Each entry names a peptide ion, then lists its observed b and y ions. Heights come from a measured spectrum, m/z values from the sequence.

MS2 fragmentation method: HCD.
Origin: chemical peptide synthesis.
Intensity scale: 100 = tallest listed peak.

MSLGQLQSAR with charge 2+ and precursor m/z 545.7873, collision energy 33
* (175.119 7%) y1
* (219.080 22%) b2
* (246.156 4%) y2
* (332.164 3%) b3
* (333.188 16%) y3
* (351.698 2%) y6++
* (389.185 2%) b4
* (436.751 4%) y8++
* (461.247 25%) y4
* (517.244 1%) b5
* (574.331 39%) y5
* (702.389 19%) y6
* (759.411 100%) y7
* (872.495 35%) y8
* (959.527 34%) y9

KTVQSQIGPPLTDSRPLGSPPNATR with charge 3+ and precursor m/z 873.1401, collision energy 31
* (175.119 12%) y1
* (626.841 72%) y12++
* (655.352 8%) y6
* (672.367 8%) b6
* (785.452 12%) b7
* (839.947 8%) y16++
* (842.473 8%) b8
* (888.474 44%) y17++
* (916.984 100%) y18++
* (973.526 40%) y19++
* (1009.543 16%) y10
* (1037.556 16%) y20++
* (1081.072 40%) y21++
* (1145.101 20%) y22++
* (1194.635 12%) y23++
* (1245.159 8%) y24++
* (1252.676 4%) y12
* (1365.737 4%) b13

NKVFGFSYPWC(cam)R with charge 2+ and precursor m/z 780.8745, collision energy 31
* (175.119 11%) y1
* (243.145 24%) b2
* (342.214 26%) b3
* (489.282 10%) b4
* (521.229 3%) y3
* (546.303 3%) b5
* (618.282 16%) y4
* (723.853 5%) y11++
* (780.404 100%) b7
* (868.377 15%) y6
* (1015.445 7%) y7
* (1072.467 33%) y8
* (1219.535 66%) y9
* (1318.604 31%) y10

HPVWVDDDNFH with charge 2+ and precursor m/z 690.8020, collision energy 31
* (156.077 100%) y1
* (235.119 59%) b2
* (303.145 14%) y2
* (334.187 6%) b3
* (417.188 8%) y3
* (520.267 4%) b4
* (532.215 8%) y4
* (619.335 4%) b5
* (622.273 12%) y10++
* (647.242 7%) y5
* (734.362 2%) b6
* (762.269 11%) y6
* (849.389 2%) b7
* (861.337 12%) y7
* (964.416 4%) b8
* (1047.417 24%) y8
* (1078.459 6%) b9
* (1146.485 13%) y9
* (1225.527 9%) b10
* (1243.538 10%) y10

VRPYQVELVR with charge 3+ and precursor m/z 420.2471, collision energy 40
* (175.119 70%) y1
* (256.177 39%) b2
* (274.187 24%) y2
* (322.679 4%) b5++
* (353.230 5%) b3
* (387.271 55%) y3
* (516.314 100%) y4
* (580.333 2%) y9++
* (615.382 39%) y5
* (644.352 37%) b5
* (743.441 3%) y6
* (872.462 3%) b7

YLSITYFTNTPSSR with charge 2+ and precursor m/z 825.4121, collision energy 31
* (175.119 7%) y1
* (262.151 2%) y2
* (277.155 45%) b2
* (364.187 27%) b3
* (446.236 26%) y4
* (547.283 14%) y5
* (578.318 4%) b5
* (661.326 14%) y6
* (762.374 44%) y7
* (909.442 67%) y8
* (1072.506 68%) y9
* (1173.553 100%) y10
* (1286.638 15%) y11
* (1373.670 52%) y12

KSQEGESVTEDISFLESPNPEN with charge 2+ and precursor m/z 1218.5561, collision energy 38
* (133.061 3%) y1
* (216.134 2%) b2
* (262.103 9%) y2
* (344.193 3%) b3
* (359.156 100%) y3
* (473.199 6%) y4
* (530.257 2%) b5
* (570.252 15%) y5
* (595.762 1%) b11++
* (657.284 5%) y6
* (659.299 7%) b6
* (746.332 6%) b7
* (845.400 7%) b8
* (946.448 2%) b9
* (1075.490 3%) b10
* (1190.517 8%) b11
* (1303.601 1%) b12

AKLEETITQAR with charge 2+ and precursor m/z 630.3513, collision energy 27
* (200.139 80%) b2
* (313.223 30%) b3
* (442.266 20%) b4
* (475.262 30%) y4
* (571.309 10%) b5
* (588.346 20%) y5
* (594.833 40%) y10++
* (689.394 40%) y6
* (818.437 50%) y7
* (947.479 70%) y8
* (1060.563 100%) y9

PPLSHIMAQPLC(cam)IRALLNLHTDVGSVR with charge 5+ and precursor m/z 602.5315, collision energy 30
* (175.119 11%) y1
* (266.648 20%) b5++
* (308.197 3%) b3
* (323.190 33%) b6++
* (388.710 20%) b7++
* (395.229 5%) b4
* (418.241 12%) y4
* (424.228 18%) b8++
* (435.725 14%) y8++
* (488.258 17%) b9++
* (492.267 4%) y9++
* (517.309 25%) y5
* (532.288 83%) b5
* (555.325 3%) y15+++
* (600.332 3%) b16+++
* (605.831 3%) y11++
* (608.668 4%) y16+++
* (632.336 25%) y6
* (645.372 25%) b6
* (646.363 16%) y17+++
* (662.373 3%) y12++
* (678.714 100%) y18+++
* (721.400 9%) y19+++
* (729.883 8%) b13++
* (733.384 55%) y7
* (745.079 24%) y20+++
* (759.422 7%) b20+++
* (775.942 1%) y14++
* (776.412 8%) b7
* (788.759 25%) y21+++
* (826.454 5%) y22+++
* (847.449 14%) b8
* (864.470 3%) b23+++
* (870.443 14%) y8
* (912.499 5%) y16++
* (956.537 4%) b17++
* (975.508 4%) b9
* (1013.558 9%) b18++
* (1017.568 36%) y18++
* (1081.597 3%) y19++
* (1117.115 3%) y20++

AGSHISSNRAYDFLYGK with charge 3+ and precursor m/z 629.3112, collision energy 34
* (129.066 7%) b2
* (147.113 40%) y1
* (204.134 68%) y2
* (216.098 2%) b3
* (353.157 33%) b4
* (367.198 37%) y3
* (455.728 4%) b9++
* (466.241 17%) b5
* (480.282 5%) y4
* (491.247 5%) b10++
* (553.273 3%) b6
* (572.778 7%) b11++
* (627.350 15%) y5
* (630.292 100%) b12++
* (640.305 3%) b7
* (667.330 7%) y11++
* (703.826 63%) b13++
* (710.846 43%) y12++
* (742.377 3%) y6
* (760.368 20%) b14++
* (767.388 42%) y13++
* (835.918 5%) y14++
* (841.900 3%) b15++
* (870.410 5%) b16++
* (879.434 4%) y15++
* (905.440 2%) y7
* (976.477 2%) y8
* (981.486 2%) b10
* (1259.576 7%) b12
* (1406.645 7%) b13
* (1519.729 4%) b14

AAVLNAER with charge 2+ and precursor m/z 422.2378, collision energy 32
* (143.081 24%) b2
* (175.119 17%) y1
* (242.150 18%) b3
* (301.666 2%) y5++
* (304.162 4%) y2
* (375.199 12%) y3
* (489.242 71%) y4
* (602.326 100%) y5
* (701.394 40%) y6
* (772.431 6%) y7

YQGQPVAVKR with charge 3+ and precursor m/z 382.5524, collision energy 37
* (175.119 65%) y1
* (237.163 3%) y4++
* (286.698 3%) y5++
* (292.129 25%) b2
* (303.214 17%) y2
* (335.224 16%) y6++
* (349.151 16%) b3
* (402.282 23%) y3
* (473.319 100%) y4
* (477.209 9%) b4
* (572.388 31%) y5
* (669.441 73%) y6
* (854.521 3%) y8